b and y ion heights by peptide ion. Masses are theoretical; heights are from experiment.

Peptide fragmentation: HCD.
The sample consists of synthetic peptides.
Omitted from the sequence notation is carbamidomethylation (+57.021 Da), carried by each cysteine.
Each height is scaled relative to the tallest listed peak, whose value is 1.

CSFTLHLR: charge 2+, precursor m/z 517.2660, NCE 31
175.119=0.270 (y1); 248.070=0.370 (b2); 269.677=0.050 (y4^2+); 288.203=0.280 (y2); 320.200=0.060 (y5^2+); 393.735=0.150 (y6^2+)
395.138=0.120 (b3); 425.262=0.520 (y3); 437.251=0.090 (y7^2+); 496.186=0.050 (b4); 538.346=0.490 (y4); 639.394=0.840 (y5)
746.329=0.030 (b6); 786.462=1.000 (y6); 859.413=0.010 (b7); 873.494=0.460 (y7)

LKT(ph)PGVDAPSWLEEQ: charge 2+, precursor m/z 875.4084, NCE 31
147.076=1.000 (y1); 242.186=0.340 (b2); 276.119=0.370 (y2); 405.162=0.170 (y3); 423.200=0.140 (b3); 518.246=0.190 (y4)
616.789=0.250 (b11^2+); 704.325=0.240 (y5); 791.370=0.270 (b7); 862.407=0.210 (b8); 888.410=0.280 (y7); 959.447=0.140 (y8)
1232.571=0.220 (b11); 1327.616=0.140 (y12); 1345.655=0.150 (b12); 1474.698=0.160 (b13)

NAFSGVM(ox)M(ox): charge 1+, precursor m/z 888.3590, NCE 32
166.053=0.030 (y1); 186.087=0.090 (b2); 313.089=1.000 (y2); 333.156=0.130 (b3); 412.157=0.100 (y3); 469.179=0.090 (y4)
477.209=0.040 (b5); 556.211=0.130 (y5); 576.278=0.060 (b6); 703.279=0.060 (y6)

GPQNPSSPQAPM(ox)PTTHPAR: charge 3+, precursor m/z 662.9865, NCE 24
155.081=0.043 (b2); 283.140=0.043 (b3); 343.209=0.087 (y3); 390.212=0.130 (y7^2+); 397.183=0.391 (b4); 480.268=0.043 (y4)
512.256=0.783 (y9^2+); 547.774=0.130 (y10^2+); 660.330=0.522 (y12^2+); 668.300=0.130 (b7); 703.846=0.130 (y13^2+); 747.362=0.087 (y14^2+)
779.416=0.478 (y7); 795.888=1.000 (y15^2+); 852.910=0.304 (y16^2+); 893.411=0.087 (b9); 916.939=0.043 (y17^2+); 964.448=0.261 (b10)
965.465=0.130 (y18^2+); 1023.504=0.217 (y9)

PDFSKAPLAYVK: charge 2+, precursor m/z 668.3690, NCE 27
147.113=0.350 (y1); 213.087=0.600 (b2); 246.181=0.320 (y2); 360.155=0.370 (b3); 409.245=0.170 (y3); 445.279=0.030 (y8^2+)
447.187=0.250 (b4); 464.250=0.080 (b9^2+); 480.282=0.100 (y4); 488.795=0.050 (y9^2+); 545.782=0.330 (b10^2+); 562.329=1.000 (y10^2+)
575.282=0.330 (b5); 593.366=0.030 (y5); 595.316=0.110 (b11^2+); 619.843=0.450 (y11^2+); 646.320=0.370 (b6); 690.419=0.750 (y6)
761.456=0.790 (y7); 856.456=0.060 (b8); 889.551=0.290 (y8); 927.493=0.150 (b9); 976.583=0.380 (y9); 1090.557=0.290 (b10)
1123.651=0.210 (y10); 1189.625=0.160 (b11); 1238.678=0.070 (y11)

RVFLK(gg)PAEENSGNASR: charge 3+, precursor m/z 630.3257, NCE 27
175.119=0.060 (y1); 256.177=0.060 (b2); 262.151=0.070 (y2); 333.188=0.080 (y3); 353.167=0.020 (y7^2+); 379.737=0.270 (b5^2+)
403.245=0.090 (b3); 428.264=0.120 (b6^2+); 447.231=0.070 (y4); 463.782=0.400 (b7^2+); 482.210=0.020 (y9^2+); 504.252=0.410 (y5)
516.329=0.550 (b4); 528.303=0.430 (b8^2+); 566.255=0.920 (y11^2+); 591.284=0.530 (y6); 592.825=0.270 (b9^2+); 649.846=0.110 (b10^2+)
687.324=0.190 (y12^2+); 693.362=0.110 (b11^2+); 705.327=0.770 (y7); 758.467=1.000 (b5); 814.413=0.020 (b14^2+); 834.370=0.690 (y8)
926.557=0.100 (b7); 963.413=0.570 (y9); 1034.450=0.170 (y10); 1055.600=0.090 (b8); 1131.503=0.790 (y11); 1184.642=0.040 (b9)

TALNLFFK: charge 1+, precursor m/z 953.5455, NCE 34
147.113=0.250 (y1); 173.092=0.360 (b2); 286.176=0.340 (b3); 294.181=0.530 (y2); 400.219=1.000 (b4); 441.250=0.960 (y3)
513.303=0.890 (b5); 554.334=0.460 (y4); 660.372=0.250 (b6); 668.377=0.350 (y5); 781.461=0.230 (y6); 807.440=0.050 (b7)
852.498=0.050 (y7)

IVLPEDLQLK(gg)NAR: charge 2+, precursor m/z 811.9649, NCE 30
175.119=0.030 (y1); 213.160=0.420 (b2); 246.156=0.020 (y2); 326.244=0.050 (b3); 360.199=0.060 (y3); 536.299=0.010 (y8^2+)
600.820=0.020 (y9^2+); 602.337=0.080 (y4); 649.347=1.000 (y10^2+); 667.366=0.010 (b6); 705.889=0.380 (y11^2+); 715.421=0.110 (y5)
843.480=0.130 (y6); 956.564=0.100 (y7); 1071.591=0.110 (y8); 1200.633=0.080 (y9); 1297.686=0.580 (y10); 1410.770=0.070 (y11)

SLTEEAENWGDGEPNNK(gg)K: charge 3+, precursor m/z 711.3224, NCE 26
147.113=0.050 (y1); 201.123=0.440 (b2); 302.171=0.140 (b3); 357.698=0.410 (y5^2+); 389.251=0.060 (y2); 450.730=0.040 (y7^2+)
503.294=0.050 (y3); 508.244=0.040 (y8^2+); 536.755=0.060 (y9^2+); 617.337=0.040 (y4); 629.794=0.090 (y10^2+); 686.816=0.120 (y11^2+)
714.389=1.000 (y5); 751.337=0.120 (y12^2+); 760.336=0.030 (b7); 786.856=0.230 (y13^2+); 843.432=0.030 (y6); 851.377=0.350 (y14^2+)
874.379=0.030 (b8); 900.453=0.200 (y7); 915.898=0.260 (y15^2+); 966.422=0.800 (y16^2+); 1015.480=0.150 (y8); 1060.458=0.020 (b9)
1072.502=0.390 (y9); 1258.581=0.100 (y10); 1372.624=0.050 (y11); 1501.667=0.020 (y12)

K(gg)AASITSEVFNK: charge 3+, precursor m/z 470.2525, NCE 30
147.113=0.540 (y1); 254.150=0.050 (y4^2+); 261.156=0.500 (y2); 314.182=0.100 (b2); 343.695=0.050 (b6^2+); 362.187=0.050 (y6^2+)
385.219=0.270 (b3); 408.224=0.700 (y3); 472.251=0.830 (b4); 507.293=0.810 (y4); 585.336=0.980 (b5); 636.335=0.450 (y5)
686.383=0.180 (b6); 723.367=1.000 (y6); 773.415=0.070 (b7); 824.415=0.520 (y7); 902.458=0.090 (b8)

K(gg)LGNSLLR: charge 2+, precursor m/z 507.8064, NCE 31
175.119=0.080 (y1); 288.203=0.030 (y2); 356.229=0.080 (b2); 401.287=0.030 (y3); 413.251=0.020 (b3); 488.319=0.070 (y4)
602.362=0.060 (y5); 659.383=1.000 (y6); 772.468=0.280 (y7)

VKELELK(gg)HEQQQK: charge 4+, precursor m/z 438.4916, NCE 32
147.113=0.770 (y1); 228.171=0.560 (b2); 275.171=0.370 (y2); 300.174=0.080 (b5^2+); 330.669=0.020 (y5^2+); 357.213=0.600 (b3)
384.876=0.040 (y8^3+); 399.199=0.910 (y6^2+); 450.245=0.030 (b10^3+); 465.584=0.060 (y10^3+); 470.297=0.180 (b4); 492.932=0.030 (b11^3+)
520.268=0.790 (y7^2+); 531.289=0.460 (y4); 535.618=0.030 (b12^3+); 551.297=0.740 (y12^3+); 576.810=0.610 (y8^2+); 599.340=0.230 (b5)
641.331=0.450 (y9^2+); 660.331=0.730 (y5); 674.865=0.040 (b10^2+); 697.873=0.410 (y10^2+); 712.424=0.040 (b6); 738.894=0.030 (b11^2+)
762.394=0.280 (y11^2+); 797.390=1.000 (y6); 1039.528=0.080 (y7); 1152.612=0.020 (y8)

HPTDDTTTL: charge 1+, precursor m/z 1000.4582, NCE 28
235.119=1.000 (b2); 334.197=0.020 (y3); 336.167=0.040 (b3); 451.194=0.090 (b4); 566.221=0.130 (b5); 667.268=0.070 (b6)
766.346=0.130 (y7); 768.316=0.090 (b7); 863.399=0.580 (y8); 869.364=0.140 (b8)